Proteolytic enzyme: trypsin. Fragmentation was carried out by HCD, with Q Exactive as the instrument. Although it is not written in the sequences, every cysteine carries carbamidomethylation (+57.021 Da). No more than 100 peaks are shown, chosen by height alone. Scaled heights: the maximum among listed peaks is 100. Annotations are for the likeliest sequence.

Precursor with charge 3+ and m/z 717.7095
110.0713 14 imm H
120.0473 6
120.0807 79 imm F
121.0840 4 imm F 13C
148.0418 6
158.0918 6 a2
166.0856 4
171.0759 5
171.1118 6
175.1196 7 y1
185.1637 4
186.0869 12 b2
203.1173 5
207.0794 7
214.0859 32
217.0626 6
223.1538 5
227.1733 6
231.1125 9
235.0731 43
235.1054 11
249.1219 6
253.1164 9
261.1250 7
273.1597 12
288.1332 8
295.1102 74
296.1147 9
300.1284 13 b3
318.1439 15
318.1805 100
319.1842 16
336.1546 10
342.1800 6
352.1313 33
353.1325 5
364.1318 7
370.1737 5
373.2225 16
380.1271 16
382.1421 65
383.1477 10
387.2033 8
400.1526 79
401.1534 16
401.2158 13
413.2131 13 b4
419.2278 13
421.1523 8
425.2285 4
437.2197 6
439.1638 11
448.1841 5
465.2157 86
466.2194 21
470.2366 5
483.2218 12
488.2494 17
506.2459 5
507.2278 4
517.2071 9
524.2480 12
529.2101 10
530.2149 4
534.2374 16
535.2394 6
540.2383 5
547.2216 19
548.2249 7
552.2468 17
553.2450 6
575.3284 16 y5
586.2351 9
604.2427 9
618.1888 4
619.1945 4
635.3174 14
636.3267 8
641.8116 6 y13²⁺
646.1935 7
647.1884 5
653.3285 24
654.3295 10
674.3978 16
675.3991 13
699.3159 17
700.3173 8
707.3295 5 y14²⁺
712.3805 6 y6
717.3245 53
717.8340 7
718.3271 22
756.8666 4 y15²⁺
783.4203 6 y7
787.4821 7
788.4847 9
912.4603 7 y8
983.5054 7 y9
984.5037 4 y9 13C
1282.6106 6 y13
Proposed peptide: NANLIIVMGGNAAEAHPVGFR, 50%; alternatively NANLLIVMGGNAAEAHPVGFR, 50%
The sequence fits with Ile and with Leu.
Precursor neutral mass: 2150.107 Da